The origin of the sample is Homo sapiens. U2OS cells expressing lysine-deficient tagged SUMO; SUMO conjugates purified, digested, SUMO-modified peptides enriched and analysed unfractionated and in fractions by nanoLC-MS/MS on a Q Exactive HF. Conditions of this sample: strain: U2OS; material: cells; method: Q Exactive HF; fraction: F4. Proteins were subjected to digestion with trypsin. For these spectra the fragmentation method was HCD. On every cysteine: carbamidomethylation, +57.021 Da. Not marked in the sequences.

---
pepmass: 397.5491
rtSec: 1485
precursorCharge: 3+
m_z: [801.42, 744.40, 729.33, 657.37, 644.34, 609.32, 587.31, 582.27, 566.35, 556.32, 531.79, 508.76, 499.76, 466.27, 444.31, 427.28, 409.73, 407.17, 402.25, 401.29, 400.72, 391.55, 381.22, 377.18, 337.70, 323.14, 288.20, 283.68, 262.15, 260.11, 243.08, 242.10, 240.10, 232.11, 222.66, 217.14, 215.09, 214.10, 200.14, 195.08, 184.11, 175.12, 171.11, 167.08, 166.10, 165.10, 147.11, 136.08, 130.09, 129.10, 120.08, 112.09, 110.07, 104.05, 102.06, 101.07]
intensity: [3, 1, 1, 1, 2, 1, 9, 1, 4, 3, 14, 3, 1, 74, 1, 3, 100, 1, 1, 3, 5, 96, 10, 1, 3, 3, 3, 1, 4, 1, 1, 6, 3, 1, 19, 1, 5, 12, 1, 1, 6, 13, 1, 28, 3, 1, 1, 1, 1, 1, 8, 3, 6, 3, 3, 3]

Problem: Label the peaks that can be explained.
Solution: y1 175.12; y3 444.31; y3(2+) 222.66; y5(2+) 337.70; y6(2+) 381.22; y7(2+) 409.73; y8(2+) 466.27; y9(2+) 531.79; b2 260.11; b9(2+) 508.76; y3-NH3 427.28; y4-NH3 556.32; y5-NH3 657.37; y6-NH3 744.40; y7-NH3 801.42; y7-H2O(2+) 400.72; b2-H2O 242.10; b2-NH3 243.08; b7-H2O 729.33; b9-H2O(2+) 499.76; a1 101.07; a2 232.11; precursor-H2O(3+) 391.55; int(LG) 171.11; imm E 102.06; imm M 104.05; imm R-NH3 112.09

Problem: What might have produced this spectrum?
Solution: QMLGSTELRR
Confidence: firm

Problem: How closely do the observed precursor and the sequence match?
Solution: Computed m/z 397.5485, giving +1.5 ppm error.

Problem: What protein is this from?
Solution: TATA box-binding protein-associated factor RNA polymerase I subunit C (TAF1C, Q15572), residues 662 to 671.

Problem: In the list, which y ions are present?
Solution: y1, y3, y5, y6, y7, y8 and y9.

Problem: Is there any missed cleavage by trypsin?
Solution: Missed cleavage count: 1; located after R9.